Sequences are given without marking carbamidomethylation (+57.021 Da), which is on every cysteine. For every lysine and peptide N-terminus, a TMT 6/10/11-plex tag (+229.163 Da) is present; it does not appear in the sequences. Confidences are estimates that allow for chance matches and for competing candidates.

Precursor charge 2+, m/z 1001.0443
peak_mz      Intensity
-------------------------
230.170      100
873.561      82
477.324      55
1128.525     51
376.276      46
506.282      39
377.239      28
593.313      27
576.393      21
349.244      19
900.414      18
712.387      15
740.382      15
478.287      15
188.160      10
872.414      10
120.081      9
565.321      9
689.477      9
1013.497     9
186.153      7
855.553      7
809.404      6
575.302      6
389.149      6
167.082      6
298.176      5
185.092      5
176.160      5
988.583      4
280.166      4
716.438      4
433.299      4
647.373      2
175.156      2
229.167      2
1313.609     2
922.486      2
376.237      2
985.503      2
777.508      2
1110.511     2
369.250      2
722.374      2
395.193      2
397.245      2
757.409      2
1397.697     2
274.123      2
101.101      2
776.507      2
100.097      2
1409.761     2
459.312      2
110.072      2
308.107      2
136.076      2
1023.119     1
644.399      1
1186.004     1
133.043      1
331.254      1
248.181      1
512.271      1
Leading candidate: FESFCLDPSLVTK
Estimated confidence: 0.99
Mods: only the fixed ones; Molecular formula: C86[13C]8H147N17[15N]2O26S; Source protein: Signal recognition particle subunit SRP68 (Srp68, Q8BMA6); Protein positions: 556-568; Precursor neutral mass: 2000.074 Da; Residues the ladder does not order: none
Assigned peaks: [(230.170, "intact tag"), (873.561, "y6"), (477.324, "y2"), (1128.525, "b7"), (376.276, "y1"), (506.282, "b2"), (377.239, "b1"), (593.313, "b3"), (576.393, "y3"), (349.244, "a1"), (900.414, "b5"), (712.387, "a4"), (740.382, "b4"), (478.287, "a2"), (872.414, "a5"), (120.081, "immonium F"), (565.321, "a3"), (689.477, "y4"), (1013.497, "b6"), (855.553, "y6-H2O"), (575.302, "b3-H2O"), (389.149, "int CLD"), (167.082, "int PS-H2O"), (298.176, "int PSL"), (185.092, "int PS"), (988.583, "y7"), (280.166, "int PSL-H2O"), (985.503, "a6"), (1110.511, "b7-H2O"), (722.374, "b4-H2O"), (397.245, "int PSLV"), (274.123, "int CL"), (776.507, "y5"), (459.312, "y2-H2O"), (308.107, "int FC"), (133.043, "immonium C(cam)")]

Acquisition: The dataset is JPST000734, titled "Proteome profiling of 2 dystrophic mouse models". Species of origin: Mus musculus. Sample conditions: strain: C57BL/6 background; material: tibialis anterior muscle; health: mixed: healthy and Duchenne muscular dystrophy models; time: 80 weeks of age; multiplexed genotypes: wild type, mdx, mdx52 (3 mice each); fraction: IEF fraction 31. The protease here was trypsin. The mass spectrometer used was Q Exactive, with HCD as the fragmentation method.